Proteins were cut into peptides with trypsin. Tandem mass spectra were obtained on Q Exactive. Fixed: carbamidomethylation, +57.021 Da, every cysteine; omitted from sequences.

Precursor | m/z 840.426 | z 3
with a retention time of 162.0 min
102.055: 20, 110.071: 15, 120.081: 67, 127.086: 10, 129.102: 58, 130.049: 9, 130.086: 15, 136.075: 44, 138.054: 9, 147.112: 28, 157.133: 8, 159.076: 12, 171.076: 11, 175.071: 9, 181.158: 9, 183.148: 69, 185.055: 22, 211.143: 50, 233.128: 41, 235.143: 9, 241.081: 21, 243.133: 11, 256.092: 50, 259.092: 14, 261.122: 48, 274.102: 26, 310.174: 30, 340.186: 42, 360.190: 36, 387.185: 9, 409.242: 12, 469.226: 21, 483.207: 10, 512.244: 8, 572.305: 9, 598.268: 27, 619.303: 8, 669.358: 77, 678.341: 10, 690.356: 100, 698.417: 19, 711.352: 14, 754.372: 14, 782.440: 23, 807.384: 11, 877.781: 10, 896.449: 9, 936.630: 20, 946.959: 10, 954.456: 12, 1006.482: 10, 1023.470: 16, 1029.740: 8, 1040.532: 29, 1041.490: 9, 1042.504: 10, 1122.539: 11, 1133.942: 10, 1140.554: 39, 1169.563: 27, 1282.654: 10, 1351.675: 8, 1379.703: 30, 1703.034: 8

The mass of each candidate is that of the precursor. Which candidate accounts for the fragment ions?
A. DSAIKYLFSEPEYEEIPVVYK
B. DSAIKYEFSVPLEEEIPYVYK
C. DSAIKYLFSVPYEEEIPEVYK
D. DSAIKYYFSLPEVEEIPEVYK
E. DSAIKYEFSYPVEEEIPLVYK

B fits best.

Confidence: 99%
Matched peaks: 147.11 is y1, 310.17 is y2, 409.24 is y3, 572.31 is y4, 669.36 is y5, 782.44 is y6, 1040.53 is y8, 1169.56 is y9, 1282.65 is y10, 1379.70 is y11, 690.36 is y11++, 274.10 is b3, 387.19 is b4, 678.34 is b6, 807.38 is b7, 954.46 is b8, 1041.49 is b9, 1140.55 is b10, 619.30 is b11++, 129.10 is y1-H2O, 130.09 is y1-NH3, 185.06 is b2-H2O, 256.09 is b3-H2O, 1023.47 is b9-H2O, 512.24 is b9-H2O++, 1122.54 is b10-H2O, 175.07 is a2, 159.08 is SA internal, 183.15 is PL-CO internal, 211.14 is PL internal, 233.13 is PY-CO internal, 241.08 is EE-H2O internal, 243.13 is LE internal, 259.09 is EE internal, 261.12 is PY internal, 340.19 is PLE internal, 360.19 is PYV internal, 469.23 is PLEE internal, 598.27 is PLEEE internal, 711.35 is PLEEEI internal, 102.06 is Imm-E, 120.08 is Imm-F, 136.08 is Imm-Y